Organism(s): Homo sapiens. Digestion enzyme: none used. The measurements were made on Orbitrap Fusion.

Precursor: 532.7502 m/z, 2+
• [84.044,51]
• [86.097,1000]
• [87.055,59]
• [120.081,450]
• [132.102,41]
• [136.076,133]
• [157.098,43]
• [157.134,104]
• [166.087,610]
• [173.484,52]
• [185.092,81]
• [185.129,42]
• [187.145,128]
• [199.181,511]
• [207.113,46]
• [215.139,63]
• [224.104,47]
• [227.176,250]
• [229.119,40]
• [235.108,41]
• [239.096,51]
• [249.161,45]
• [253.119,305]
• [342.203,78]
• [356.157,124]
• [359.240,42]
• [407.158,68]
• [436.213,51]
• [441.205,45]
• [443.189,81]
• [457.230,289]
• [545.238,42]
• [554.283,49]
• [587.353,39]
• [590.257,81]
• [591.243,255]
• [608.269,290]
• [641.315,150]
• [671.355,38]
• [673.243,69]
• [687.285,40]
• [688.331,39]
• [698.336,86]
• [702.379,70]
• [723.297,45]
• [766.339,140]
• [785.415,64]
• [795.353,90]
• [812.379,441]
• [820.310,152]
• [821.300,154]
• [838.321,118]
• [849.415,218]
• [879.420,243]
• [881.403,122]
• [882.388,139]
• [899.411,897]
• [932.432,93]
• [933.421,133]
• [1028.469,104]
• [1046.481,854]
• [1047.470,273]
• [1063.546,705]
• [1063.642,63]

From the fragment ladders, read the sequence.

Precursor neutral mass is 1063.486 Da (m/z 532.7502, charge state 2+).

y ladder, starting at 19.018 for water plus a proton, read from the C-terminus:
y1 166.087: +147.069 = F
y2 253.119: +87.032 = S
y? 608.269: +355.150 = a gap of unknown composition
y? 723.297: +115.028 = D
y? 838.321: +115.024 = D
Step from the last y ion to MH+: 226.17 = possibly L/I + L/I

The b series goes from the N-terminus, and its starting value is a proton (1.007):
b2 227.176: +226.169 = possibly L/I + L/I
b3 342.203: +115.027 = D
b4 457.230: +115.027 = D
b5 554.283: +97.053 = P
b6 641.315: +87.032 = S
b7 698.336: +57.021 = G
b8 812.379: +114.043 = N
b9 899.411: +87.032 = S
The whole peptide (MH+ - H2O) lies 147.07 above the last b ion, matching F

Together the steps give <226.169>DDPSGNSF, with each open stretch written as its mass.

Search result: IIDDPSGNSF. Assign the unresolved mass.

226.169 = II (calculated 226.168)
Whole peptide: calculated 1063.482 Da, measured 1063.486.

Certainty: near certain, 99%
Fragment ions: 86.097 is imm(L/I); 87.055 is imm(N); 120.081 is imm(F); 157.098 is internal PS-CO; 166.087 is y1; 185.092 is internal PS; 199.181 is a2; 227.176 is b2; 229.119 is internal ID; 235.108 is y2-H2O; 253.119 is y2; 342.203 is b3; 356.157 is internal PSGN; 407.158 is y4-NH3; 443.189 is internal PSGNS; 457.230 is b4; 554.283 is b5; 590.257 is y6-H2O; 591.243 is y6-NH3; 608.269 is y6; 641.315 is b6; 698.336 is b7; 723.297 is y7; 795.353 is b8-NH3; 812.379 is b8; 820.310 is y8-H2O; 821.300 is y8-NH3; 838.321 is y8; 881.403 is b9-H2O; 882.388 is b9-NH3; 899.411 is b9